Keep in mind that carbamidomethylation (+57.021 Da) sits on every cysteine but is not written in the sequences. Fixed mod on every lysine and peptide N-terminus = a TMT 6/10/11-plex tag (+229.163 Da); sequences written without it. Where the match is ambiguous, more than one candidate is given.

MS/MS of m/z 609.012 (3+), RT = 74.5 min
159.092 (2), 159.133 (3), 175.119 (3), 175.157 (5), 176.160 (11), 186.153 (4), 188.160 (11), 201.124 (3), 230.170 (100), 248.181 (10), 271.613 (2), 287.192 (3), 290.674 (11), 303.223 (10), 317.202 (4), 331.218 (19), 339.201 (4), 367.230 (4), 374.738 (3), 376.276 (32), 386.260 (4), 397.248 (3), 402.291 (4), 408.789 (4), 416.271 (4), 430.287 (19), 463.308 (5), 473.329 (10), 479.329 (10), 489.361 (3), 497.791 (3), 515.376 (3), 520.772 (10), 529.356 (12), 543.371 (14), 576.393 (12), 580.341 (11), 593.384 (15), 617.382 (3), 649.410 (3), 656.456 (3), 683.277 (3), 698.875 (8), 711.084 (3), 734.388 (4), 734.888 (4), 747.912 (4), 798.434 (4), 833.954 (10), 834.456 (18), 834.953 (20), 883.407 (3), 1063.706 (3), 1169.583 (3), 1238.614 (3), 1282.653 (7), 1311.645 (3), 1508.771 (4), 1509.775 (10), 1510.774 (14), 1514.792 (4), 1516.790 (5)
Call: TVIIEQSWGSPK plus a sodium ion in place of a proton (+21.982 Da), site not determined, probable, 90%
Protein: 60 kDa heat shock protein, mitochondrial (Hspd1, P63038)
Precursor neutral mass: 1824.014 Da
Matched peaks: y1 (376.276), y2 (473.329), y4 (617.382), y8 (1169.583), y9 (1282.653), y11^2 (747.912), b1 (331.218), b2 (430.287), b3 (543.371), b4 (656.456), a1 (303.223), a2 (402.291), a3 (515.376), immonium W (159.092), whole tag (230.170)

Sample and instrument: Origin (species): Mus musculus. Recorded for this sample: material: liver. Protease for the digest: trypsin. Note that the instrument was Q Exactive HF.